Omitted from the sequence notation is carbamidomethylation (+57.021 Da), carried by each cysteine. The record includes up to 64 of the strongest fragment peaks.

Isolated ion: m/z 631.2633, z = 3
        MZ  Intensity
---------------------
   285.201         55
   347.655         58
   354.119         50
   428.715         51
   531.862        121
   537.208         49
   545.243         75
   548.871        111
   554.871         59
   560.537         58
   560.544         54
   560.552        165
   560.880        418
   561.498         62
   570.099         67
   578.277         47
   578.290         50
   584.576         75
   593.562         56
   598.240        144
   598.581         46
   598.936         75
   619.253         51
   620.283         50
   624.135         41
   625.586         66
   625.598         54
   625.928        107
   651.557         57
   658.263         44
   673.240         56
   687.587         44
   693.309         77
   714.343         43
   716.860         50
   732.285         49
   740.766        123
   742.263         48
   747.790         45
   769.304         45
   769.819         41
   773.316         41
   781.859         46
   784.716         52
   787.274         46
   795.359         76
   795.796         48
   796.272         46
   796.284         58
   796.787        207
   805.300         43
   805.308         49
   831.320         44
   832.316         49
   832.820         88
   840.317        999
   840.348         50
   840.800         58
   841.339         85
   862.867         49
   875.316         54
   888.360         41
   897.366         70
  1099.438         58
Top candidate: VLAQY[Phospho]Y[Phospho]TVTDEHHR [strong, 85%]; alternatively something unlisted [very weak, 15%]
Formula: C77H116N22O30P2
Calculated mass: 1890.7703 Da
Mass error: -1.2 ppm
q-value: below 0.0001
Source protein: Cell growth-regulating nucleolar protein (LYAR, Q9NX58)
Observed mass: 1890.768 Da
Peak labels: 560.544 -> y12+++; 578.277 -> y4; 598.240 -> y13+++; 619.253 -> y9++; 625.586 -> precursor-NH3+++; 693.309 -> y5; 740.766 -> y10++; 795.796 -> y11-H2O++; 796.284 -> y11-NH3++; 831.320 -> y12-H2O++; 840.317 -> y12++

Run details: Origin (species): Homo sapiens. Sample conditions: strain: HEK293T; material: cell lysate; extract: TiO2 phosphopeptide enrichment. Digested with trypsin.